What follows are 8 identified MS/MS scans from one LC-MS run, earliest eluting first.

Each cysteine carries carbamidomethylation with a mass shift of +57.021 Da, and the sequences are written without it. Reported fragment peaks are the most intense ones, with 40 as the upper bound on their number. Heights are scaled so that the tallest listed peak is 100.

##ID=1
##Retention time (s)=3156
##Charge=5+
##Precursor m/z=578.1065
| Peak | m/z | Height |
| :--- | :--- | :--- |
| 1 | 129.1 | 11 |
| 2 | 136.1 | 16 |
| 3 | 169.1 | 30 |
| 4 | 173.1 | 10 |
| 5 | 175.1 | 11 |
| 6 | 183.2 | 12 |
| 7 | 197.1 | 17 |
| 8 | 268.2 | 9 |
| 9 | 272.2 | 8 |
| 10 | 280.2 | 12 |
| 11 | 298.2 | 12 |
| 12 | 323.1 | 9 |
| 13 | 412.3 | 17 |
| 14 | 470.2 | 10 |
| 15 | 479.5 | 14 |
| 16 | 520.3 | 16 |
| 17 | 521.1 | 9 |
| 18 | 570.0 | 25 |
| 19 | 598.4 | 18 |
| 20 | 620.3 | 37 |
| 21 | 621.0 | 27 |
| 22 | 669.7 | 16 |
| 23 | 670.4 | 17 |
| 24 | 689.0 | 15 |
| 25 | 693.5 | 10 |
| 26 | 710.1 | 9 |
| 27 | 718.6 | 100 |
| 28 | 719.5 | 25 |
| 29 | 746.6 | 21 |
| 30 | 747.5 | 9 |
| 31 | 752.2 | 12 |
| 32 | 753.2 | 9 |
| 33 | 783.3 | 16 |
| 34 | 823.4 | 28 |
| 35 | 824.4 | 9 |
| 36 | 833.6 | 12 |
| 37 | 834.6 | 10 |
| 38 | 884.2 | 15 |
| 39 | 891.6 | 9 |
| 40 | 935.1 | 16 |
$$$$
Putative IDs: {"AHNM[+15.9949]AGPGAPVTTTEPVTVQEILQRPR": "very high, 99%"}
Elemental formula: C123H204N38O40S
Monoisotopic mass: 2885.4818 Da
Taxon: Homo sapiens
Order not shown by the fragments: A1-N3, A5-G6, P7-A9, P10-T12, P16-V17, Q20-R25
Assignments:
y1	175.1
y2	272.2
b3	323.1
b9++	412.3
b4	470.2
y8++	520.3
y9++	570.0
b6	598.4
y10++	620.3
y18+++	689.0
y12++	718.6
y13++	783.3
b9	823.4
b9 isotope	824.4
y14++	833.6
y15++	884.2

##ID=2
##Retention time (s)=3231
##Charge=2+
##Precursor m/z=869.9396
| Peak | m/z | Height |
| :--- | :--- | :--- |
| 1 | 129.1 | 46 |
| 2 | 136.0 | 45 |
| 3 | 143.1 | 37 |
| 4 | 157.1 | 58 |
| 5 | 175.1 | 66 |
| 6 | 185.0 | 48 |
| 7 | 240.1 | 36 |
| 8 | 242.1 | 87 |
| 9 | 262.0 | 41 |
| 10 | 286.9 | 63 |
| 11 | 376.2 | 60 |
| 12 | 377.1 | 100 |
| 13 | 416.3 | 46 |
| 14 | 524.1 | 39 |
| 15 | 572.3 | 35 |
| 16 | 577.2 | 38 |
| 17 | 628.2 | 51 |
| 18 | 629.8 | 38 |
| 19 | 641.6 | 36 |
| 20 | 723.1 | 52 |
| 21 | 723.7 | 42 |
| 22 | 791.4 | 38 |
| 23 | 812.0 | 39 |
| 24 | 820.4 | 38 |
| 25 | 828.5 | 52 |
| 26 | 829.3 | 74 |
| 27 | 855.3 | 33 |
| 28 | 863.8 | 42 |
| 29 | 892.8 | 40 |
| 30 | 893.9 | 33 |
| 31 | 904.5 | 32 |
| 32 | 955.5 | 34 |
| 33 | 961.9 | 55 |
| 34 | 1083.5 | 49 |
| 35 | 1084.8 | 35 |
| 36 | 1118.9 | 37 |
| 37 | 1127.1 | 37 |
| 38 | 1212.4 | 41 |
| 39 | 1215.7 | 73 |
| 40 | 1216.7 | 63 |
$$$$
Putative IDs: {"DFNM[+15.9949]PLTISSLKDGGK": "high, 90%"}
Elemental formula: C75H123N19O26S
Monoisotopic mass: 1737.8607 Da
Taxon: Homo sapiens
Order not shown by the fragments: D1-N3, L6-T7, S9-K12, D13-K16
Assignments:
y1-H2O	129.1
y4	376.2
b3	377.1
b4	524.1
y8	791.4
y9	904.5
y11	1118.9
y12	1215.7
y12 isotope	1216.7

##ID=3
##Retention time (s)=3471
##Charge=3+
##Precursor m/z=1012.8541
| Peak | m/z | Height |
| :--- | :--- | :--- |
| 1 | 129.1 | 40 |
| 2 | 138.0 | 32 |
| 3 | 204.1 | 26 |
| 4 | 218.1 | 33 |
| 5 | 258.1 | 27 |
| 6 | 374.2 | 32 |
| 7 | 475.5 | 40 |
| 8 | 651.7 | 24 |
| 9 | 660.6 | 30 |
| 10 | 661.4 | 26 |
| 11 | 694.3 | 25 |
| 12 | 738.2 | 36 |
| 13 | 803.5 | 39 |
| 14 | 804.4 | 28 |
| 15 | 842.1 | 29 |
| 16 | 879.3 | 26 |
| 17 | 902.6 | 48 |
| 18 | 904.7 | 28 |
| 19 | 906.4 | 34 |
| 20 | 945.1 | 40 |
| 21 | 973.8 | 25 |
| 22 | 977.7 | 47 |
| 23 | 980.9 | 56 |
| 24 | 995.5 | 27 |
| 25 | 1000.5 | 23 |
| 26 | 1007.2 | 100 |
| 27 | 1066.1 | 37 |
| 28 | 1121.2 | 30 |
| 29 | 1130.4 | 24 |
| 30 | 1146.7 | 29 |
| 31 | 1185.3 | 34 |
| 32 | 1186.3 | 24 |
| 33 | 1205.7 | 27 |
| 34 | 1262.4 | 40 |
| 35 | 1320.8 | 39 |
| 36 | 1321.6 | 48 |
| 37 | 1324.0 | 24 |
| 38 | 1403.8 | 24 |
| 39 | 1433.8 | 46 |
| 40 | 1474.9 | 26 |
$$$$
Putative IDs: {"ALQEAHQQALDDLQAEEDKVNSLNKTK": "high, 90%"}
Elemental formula: C127H210N38O48
Monoisotopic mass: 3035.5160 Da
Taxon: Homo sapiens
Order not shown by the fragments: A1-Q7, A15-E17, D18-K27
Assignments:
y1-H2O	129.1
y13++	738.2
b8	906.4
y17++	973.8
b9	977.7
parent-H2O+++	1007.2
y19++	1066.1
y20++	1130.4
y10	1146.7
b11	1205.7
b12	1320.8
b13	1433.8

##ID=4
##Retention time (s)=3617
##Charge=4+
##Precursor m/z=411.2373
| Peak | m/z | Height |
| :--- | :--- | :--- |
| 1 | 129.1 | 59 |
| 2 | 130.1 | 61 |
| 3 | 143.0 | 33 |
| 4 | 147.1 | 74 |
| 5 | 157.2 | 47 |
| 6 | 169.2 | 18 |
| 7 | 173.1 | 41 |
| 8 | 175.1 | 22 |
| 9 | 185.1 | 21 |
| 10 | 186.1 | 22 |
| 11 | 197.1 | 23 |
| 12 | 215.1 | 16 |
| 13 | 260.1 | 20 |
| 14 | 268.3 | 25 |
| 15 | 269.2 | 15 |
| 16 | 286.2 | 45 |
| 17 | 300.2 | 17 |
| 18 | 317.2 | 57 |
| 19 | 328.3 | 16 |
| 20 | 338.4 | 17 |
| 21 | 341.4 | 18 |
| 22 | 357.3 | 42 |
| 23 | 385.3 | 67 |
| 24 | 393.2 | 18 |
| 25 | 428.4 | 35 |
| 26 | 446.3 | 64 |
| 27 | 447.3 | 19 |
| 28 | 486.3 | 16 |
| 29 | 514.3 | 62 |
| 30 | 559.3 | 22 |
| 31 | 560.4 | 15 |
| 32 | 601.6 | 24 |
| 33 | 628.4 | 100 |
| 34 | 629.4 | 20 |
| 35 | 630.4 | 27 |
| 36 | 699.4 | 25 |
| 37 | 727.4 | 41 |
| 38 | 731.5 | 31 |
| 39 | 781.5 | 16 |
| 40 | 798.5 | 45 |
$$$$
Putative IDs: {"REVENVAITALEGLK": "very high, 99%"}
Elemental formula: C71H124N20O24
Monoisotopic mass: 1640.9097 Da
Taxon: Homo sapiens
Order not shown by the fragments: R1-E2
Assignments:
a1 or y1-H2O	129.1
y1	147.1
y2	260.1
b2-H2O	268.3
b2	286.2
y3	317.2
a3	357.3
b3	385.3
y4	446.3
y4 isotope	447.3
a4	486.3
b4	514.3
y5	559.3
b5	628.4
y6	630.4
a6	699.4
b6	727.4
y7	731.5
b7	798.5

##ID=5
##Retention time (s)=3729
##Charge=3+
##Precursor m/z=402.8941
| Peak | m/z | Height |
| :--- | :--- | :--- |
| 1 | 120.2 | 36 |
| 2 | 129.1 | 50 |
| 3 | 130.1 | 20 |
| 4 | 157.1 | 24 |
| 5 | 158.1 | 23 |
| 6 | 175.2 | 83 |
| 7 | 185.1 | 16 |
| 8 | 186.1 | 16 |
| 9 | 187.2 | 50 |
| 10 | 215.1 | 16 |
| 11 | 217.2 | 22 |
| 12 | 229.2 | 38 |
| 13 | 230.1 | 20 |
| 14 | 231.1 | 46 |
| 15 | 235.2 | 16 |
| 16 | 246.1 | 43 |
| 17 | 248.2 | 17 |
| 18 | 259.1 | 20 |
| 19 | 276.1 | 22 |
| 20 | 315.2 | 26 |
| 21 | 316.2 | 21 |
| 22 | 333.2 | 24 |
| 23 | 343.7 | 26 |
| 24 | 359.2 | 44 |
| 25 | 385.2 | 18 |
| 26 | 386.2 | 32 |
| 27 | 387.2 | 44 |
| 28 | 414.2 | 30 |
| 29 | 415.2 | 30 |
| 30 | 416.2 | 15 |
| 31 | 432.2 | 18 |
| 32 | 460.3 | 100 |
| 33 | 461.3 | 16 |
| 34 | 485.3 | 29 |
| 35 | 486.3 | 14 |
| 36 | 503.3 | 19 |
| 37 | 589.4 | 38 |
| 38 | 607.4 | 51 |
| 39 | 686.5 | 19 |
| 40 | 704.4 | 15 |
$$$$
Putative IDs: {"QFGVAPFTIAR": "very high, 99%"}
Elemental formula: C57H87N15O14
Monoisotopic mass: 1205.6557 Da
Taxon: Homo sapiens
Order not shown by the fragments: Q1-F2
Assignments:
immonium F	120.2
y1	175.2
y2-NH3	229.2
y2	246.1
a2	248.2
b2-NH3	259.1
b2	276.1
b3-H2O	315.2
b3	333.2
y3	359.2
b4-H2O	414.2
b4-NH3	415.2
b4	432.2
y4	460.3
y4 isotope	461.3
b5	503.3
y5	607.4
y6	704.4

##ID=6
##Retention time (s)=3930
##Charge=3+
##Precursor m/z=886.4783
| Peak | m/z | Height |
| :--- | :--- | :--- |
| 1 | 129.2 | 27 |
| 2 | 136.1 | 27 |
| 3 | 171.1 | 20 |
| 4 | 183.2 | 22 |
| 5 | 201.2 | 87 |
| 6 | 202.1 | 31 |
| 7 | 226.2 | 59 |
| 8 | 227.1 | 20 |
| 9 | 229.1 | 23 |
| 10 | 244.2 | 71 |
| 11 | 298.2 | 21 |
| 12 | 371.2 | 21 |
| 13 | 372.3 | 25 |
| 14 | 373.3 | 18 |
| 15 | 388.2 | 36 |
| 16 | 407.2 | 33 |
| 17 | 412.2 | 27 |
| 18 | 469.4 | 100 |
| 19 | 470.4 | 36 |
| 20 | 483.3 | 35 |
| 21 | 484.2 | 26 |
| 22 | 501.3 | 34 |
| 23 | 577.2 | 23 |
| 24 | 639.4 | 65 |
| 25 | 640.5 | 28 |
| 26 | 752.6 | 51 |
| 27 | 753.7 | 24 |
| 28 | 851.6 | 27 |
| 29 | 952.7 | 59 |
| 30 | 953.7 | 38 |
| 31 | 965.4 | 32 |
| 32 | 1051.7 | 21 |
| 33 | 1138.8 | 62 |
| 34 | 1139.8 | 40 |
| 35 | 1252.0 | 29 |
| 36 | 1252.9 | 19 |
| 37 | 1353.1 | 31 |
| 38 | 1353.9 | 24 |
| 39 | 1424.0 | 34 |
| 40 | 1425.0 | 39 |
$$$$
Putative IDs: {"EVSNADISM[+15.9949]GDVATLSVTVIGIPKPK": "very high, 99%"}
Elemental formula: C115H197N29O40S
Monoisotopic mass: 2656.3993 Da
Taxon: Homo sapiens
Order not shown by the fragments: E1-V2, S3-A5, D6-I7, S8-V12, G21-I22, P25-K26
Assignments:
y1-H2O	129.2
a2	201.2
y2-H2O	226.2
b2	229.1
y2	244.2
b3-H2O	298.2
y3	372.3
b4-H2O	412.2
y4	469.4
y4 isotope	470.4
b5-H2O	483.3
b5	501.3
y6	639.4
y6 isotope	640.5
y7	752.6
y7 isotope	753.7
y8	851.6
y9	952.7
y19++	965.4
y10	1051.7
y11	1138.8
y11 isotope	1139.8
y12	1252.0
y12 isotope	1252.9
y13	1353.1
y13 isotope	1353.9
y14	1424.0

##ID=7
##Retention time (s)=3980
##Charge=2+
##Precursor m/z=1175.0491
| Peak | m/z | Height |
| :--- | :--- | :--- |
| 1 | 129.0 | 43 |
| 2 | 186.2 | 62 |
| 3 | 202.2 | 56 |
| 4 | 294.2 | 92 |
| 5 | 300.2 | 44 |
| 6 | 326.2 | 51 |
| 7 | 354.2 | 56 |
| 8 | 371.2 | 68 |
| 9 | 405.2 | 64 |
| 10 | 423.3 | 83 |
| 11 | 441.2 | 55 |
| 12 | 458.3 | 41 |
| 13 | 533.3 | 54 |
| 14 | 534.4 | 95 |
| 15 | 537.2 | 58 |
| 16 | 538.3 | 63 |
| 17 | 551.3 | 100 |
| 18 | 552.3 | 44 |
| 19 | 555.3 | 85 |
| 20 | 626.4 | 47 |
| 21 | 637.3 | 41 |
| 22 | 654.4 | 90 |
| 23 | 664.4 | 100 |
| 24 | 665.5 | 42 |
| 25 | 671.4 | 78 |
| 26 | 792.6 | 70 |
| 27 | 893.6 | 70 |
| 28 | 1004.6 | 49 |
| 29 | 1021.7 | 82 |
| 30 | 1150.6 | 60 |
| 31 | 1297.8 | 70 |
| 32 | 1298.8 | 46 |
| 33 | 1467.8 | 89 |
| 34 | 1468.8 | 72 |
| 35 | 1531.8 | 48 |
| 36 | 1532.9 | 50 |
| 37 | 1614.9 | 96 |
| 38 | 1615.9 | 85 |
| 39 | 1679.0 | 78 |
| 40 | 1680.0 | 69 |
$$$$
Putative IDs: {"AGGANSNVFSM[+15.9949]FEQTQIQEFK": "very high, 99%"}
Elemental formula: C102H153N27O35S
Monoisotopic mass: 2348.0743 Da
Taxon: Homo sapiens
Order not shown by the fragments: A1-G2, A4-N5, N7-V8, S10-M11, F20-K21
Assignments:
b2	129.0
b3	186.2
y2	294.2
b5-NH3	354.2
b5	371.2
y3	423.3
b6-NH3	441.2
b6	458.3
y4	551.3
y4 isotope	552.3
b7-NH3	555.3
b8-NH3	654.4
y5	664.4
y5 isotope	665.5
b8	671.4
y6	792.6
y7	893.6
y8	1021.7
y9	1150.6
y10	1297.8
y10 isotope	1298.8
y12	1531.8
y12 isotope	1532.9
y13	1679.0
y13 isotope	1680.0

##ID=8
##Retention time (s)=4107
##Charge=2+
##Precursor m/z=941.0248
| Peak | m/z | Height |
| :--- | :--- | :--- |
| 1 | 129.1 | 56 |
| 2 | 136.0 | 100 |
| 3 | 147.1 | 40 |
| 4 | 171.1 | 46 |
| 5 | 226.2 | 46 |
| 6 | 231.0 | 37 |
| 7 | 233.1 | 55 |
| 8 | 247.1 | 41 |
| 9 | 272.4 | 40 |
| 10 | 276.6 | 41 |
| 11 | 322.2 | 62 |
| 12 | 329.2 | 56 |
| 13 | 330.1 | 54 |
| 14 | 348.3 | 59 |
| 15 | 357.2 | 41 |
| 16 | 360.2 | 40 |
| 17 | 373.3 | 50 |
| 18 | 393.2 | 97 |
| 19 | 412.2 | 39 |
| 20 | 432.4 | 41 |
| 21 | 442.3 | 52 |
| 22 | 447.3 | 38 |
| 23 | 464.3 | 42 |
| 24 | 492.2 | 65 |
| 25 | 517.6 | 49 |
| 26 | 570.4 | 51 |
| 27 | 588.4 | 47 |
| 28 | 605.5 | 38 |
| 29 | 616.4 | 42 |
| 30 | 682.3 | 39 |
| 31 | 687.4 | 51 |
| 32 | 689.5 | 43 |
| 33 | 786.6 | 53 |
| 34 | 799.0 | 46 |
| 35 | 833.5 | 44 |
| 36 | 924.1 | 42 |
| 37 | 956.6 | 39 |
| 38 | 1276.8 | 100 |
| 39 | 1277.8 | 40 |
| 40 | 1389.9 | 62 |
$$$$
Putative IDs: {"YSAAVLSSAAATVSAVIATK": "high, 90%"}
Elemental formula: C83H141N21O28
Monoisotopic mass: 1880.0255 Da
Taxon: Homo sapiens
Order not shown by the fragments: Y1-A3, S7-V13, S14-V16, I17-T19
Assignments:
y1	147.1
b2-H2O	233.1
b3	322.2
b4	393.2
y4	432.4
a5	464.3
b5	492.2
b6	605.5
y7	689.5
y14	1276.8
y14 isotope	1277.8
y15	1389.9

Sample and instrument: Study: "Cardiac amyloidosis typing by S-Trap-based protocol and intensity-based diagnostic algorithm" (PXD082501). Material from Homo sapiens was analysed. The study proposes an S-Trap-based microproteomics workflow on laser-capture microdissected Congo-red-positive areas of endomyocardial biopsies, with an intensity-based scoring algorithm for amyloid typing. Mass spectrometry typing was compared with immunohistochemistry and clinical data in patients with cardiac amyloidosis and inconclusive immunohistochemistry or atypical phenotype. The sample: material: endomyocardial biopsy, amyloid-rich microdissected area; clinical group: cardiac amyloidosis; extract: S-Trap tryptic digest. Protein cleavage by trypsin. Spectra were recorded on Orbitrap Fusion using HCD fragmentation. Fragments were measured at unit resolution, so match them within 0.5 m/z.